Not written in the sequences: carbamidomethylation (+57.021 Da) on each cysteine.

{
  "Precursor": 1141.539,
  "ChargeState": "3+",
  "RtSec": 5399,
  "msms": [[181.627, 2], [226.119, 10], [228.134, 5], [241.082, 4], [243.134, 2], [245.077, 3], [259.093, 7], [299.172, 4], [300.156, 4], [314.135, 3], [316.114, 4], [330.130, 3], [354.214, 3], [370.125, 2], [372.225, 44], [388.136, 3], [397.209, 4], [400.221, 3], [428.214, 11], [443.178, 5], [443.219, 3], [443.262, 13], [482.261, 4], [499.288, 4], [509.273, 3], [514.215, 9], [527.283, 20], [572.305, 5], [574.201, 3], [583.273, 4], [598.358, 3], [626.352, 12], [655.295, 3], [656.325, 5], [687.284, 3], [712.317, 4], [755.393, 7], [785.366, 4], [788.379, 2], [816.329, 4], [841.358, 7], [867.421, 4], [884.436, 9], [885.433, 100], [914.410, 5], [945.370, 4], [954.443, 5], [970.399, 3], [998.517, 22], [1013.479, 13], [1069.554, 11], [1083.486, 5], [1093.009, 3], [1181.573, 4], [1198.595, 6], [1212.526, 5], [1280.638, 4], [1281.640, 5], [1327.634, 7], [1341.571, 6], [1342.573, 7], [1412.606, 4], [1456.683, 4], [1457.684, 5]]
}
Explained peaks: 372.225 [y3 +PQK]; 443.262 [y4 +A]; 572.305 [y5 +E]; 788.379 [y7 +TD]; 885.433 [y8 +P]; 443.219 [y8(2+)]; 998.517 [y9 +L]; 1069.554 [y10 +A]; 1198.595 [y11 +E]; 1327.634 [y12 +E]; 1456.683 [y13 +E]; 228.134 [b3 +GAV]; 299.172 [b4 +A]; 428.214 [b5 +E]; 527.283 [b6 +V]; 626.352 [b7 +V]; 755.393 [b8 +E]; 884.436 [b9 +E]; 1013.479 [b10 +E]; 1181.573 [b12 +PA]; 1280.638 [b13 +V]; 354.214 [y3-H2O]; 867.421 [y8-H2O]; 509.273 [b6-H2O]; 400.221 [a5]; 499.288 [a6]; 598.358 [a7]; 226.119 [internal-PQ]; 241.082 [internal-EE-H2O]; 243.134 [internal-EL]; 245.077 [internal-DE]; 259.093 [internal-EE]; 300.156 [internal-VAE]; 314.135 [internal-PTD]; 316.114 [internal-EAD]; 330.130 [internal-EEA]; 370.125 [internal-EEE-H2O]; 388.136 [internal-EEE]; 397.209 [internal-EPAV]; 443.178 [internal-PTDE]; 514.215 [internal-PTDEA]; 583.273 [internal-PAVEAD]; 1281.640 [b13 isotope]; 1457.684 [y13 isotope]
Plausible peptides:
1. GAVAEVVEEEPAVEADEELEEEALPTDEAPQK (confident, 99%)
Elemental formula: C145H228N34O61
Monoisotopic mass: 3421.5784 Da
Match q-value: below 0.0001
From protein: Small subunit processome component 20-like (Utp20, G3H683)
Position in protein: 874-905
Taxon: Cricetulus griseus
Observed mass: 3421.595 Da
Residues the ladder does not order: G1-V3, P11-A12, E14-L19, T26-D27, P30-K32

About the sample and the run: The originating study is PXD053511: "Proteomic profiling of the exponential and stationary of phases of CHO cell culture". organism=Cricetulus griseus. Proteolytic enzyme: trypsin. Peptides were fragmented with HCD and the spectra were recorded on Orbitrap Eclipse.